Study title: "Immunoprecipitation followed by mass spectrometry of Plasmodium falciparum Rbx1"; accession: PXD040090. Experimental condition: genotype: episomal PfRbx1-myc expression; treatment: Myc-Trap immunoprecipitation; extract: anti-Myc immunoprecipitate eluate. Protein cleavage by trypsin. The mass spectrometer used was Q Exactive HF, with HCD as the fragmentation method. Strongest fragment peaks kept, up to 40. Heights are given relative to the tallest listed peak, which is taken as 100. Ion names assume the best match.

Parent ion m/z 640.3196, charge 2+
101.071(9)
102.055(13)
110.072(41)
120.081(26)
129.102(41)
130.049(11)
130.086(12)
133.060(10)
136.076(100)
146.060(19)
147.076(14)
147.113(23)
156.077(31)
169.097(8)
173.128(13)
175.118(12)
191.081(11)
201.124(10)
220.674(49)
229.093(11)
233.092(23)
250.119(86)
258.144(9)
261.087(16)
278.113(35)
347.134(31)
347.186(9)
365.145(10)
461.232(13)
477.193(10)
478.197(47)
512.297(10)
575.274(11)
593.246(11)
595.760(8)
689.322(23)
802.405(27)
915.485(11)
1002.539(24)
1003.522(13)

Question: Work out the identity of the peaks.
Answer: 147.113 = y1+ +K; 347.186 = y3+ +AE; 461.232 = y4+ +N; 575.274 = y5+ +N; 689.322 = y6+ +N; 802.405 = y7+ +L; 915.485 = y8+ +L; 1002.539 = y9+ +S; 278.113 = b2+ +NY; 365.145 = b3+ +S; 129.102 = y1-H2O+; 130.086 = y1-NH3+; 258.144 = y2-H2O+; 261.087 = b2-NH3+; 347.134 = b3-H2O+; 250.119 = a2+; 173.128 = internal SL-CO; 201.124 = internal SL; 229.093 = internal NN; 102.055 = immonium E; 136.076 = immonium Y

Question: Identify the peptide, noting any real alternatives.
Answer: NYSLLNNNAEK
Confidence in the match: 0.99

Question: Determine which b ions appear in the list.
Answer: b2 and b3.

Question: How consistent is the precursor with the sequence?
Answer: Computed m/z 640.3175, giving +3.3 ppm error.

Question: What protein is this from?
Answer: Bromodomain protein, putative (PF3D7_1475600, Q8IK82), residues 318 to 328.